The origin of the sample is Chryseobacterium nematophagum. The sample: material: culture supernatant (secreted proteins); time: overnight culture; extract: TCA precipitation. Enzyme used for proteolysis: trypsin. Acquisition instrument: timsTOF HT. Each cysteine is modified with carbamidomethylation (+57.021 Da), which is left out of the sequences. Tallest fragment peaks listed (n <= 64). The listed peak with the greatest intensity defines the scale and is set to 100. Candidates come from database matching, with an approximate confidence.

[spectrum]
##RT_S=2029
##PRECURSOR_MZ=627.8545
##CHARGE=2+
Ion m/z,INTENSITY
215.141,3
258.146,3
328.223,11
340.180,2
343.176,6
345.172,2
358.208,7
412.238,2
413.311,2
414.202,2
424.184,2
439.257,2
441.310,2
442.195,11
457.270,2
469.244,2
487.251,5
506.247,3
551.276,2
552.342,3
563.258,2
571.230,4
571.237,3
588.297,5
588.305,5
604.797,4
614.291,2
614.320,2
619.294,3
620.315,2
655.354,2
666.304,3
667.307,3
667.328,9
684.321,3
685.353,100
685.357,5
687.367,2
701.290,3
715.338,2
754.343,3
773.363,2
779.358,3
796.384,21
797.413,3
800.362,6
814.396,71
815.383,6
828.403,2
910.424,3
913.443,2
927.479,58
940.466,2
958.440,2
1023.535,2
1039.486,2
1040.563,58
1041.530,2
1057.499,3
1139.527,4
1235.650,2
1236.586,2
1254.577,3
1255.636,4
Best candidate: TILIEPTENPK - 0.99
Formula: C56H95N13O19
Calculated mass: 1253.6867 Da
Precursor mass error: +6.2 ppm
Share of listed intensity explained: 73%
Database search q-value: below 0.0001
Species: Chryseobacterium nematophagum
Residues whose order the peaks leave open: T1-I2, N9-K11
Labelled peaks:
y3 358.208
y4 487.251
y5 588.297
y6 685.353
y6²⁺ 343.176
y7 814.396
y8 927.479
y9 1040.563
b2 215.141
b3 328.223
b4 441.310
y4-H2O 469.244
y7-H2O 796.384
y9-NH3 1023.535
b5-H2O 552.342
a4 413.311
int. PTEN 442.195